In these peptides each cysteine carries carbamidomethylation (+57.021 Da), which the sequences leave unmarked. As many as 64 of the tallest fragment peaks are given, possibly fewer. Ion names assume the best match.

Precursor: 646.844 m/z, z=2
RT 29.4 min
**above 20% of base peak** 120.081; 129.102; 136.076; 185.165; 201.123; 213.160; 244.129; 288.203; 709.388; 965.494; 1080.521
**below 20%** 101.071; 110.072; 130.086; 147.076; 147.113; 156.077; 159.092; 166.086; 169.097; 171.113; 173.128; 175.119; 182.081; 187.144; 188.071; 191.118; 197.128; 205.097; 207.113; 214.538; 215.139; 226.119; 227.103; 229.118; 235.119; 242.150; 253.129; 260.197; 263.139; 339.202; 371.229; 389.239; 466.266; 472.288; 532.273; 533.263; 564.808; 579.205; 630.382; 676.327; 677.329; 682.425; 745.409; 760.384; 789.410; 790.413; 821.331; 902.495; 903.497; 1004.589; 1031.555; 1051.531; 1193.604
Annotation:
  101.071 imm Q
  129.102 y1-H2O+
  130.086 y1-NH3+
  136.076 imm Y
  147.113 y1+
  185.165 a2+
  213.160 b2+
  260.197 y2+
  371.229 y3-H2O+
  389.239 y3+
  630.382 y5+
  745.409 y6+
  965.494 y8+
  1080.521 y9+
  1193.604 y10+
Candidate peptides:
- VLDGYDQIEIK [99%]
Mods: none
Calculated mass: 1291.6660 Da
Explained intensity: 39%
Cleavages seen: 8 of 10
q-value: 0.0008
Order taken from the database: G4-Y5, Q7-I8

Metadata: The sample was taken from Legionella pneumophila. Digested with trypsin. Instrument and fragmentation method: Q Exactive, HCD.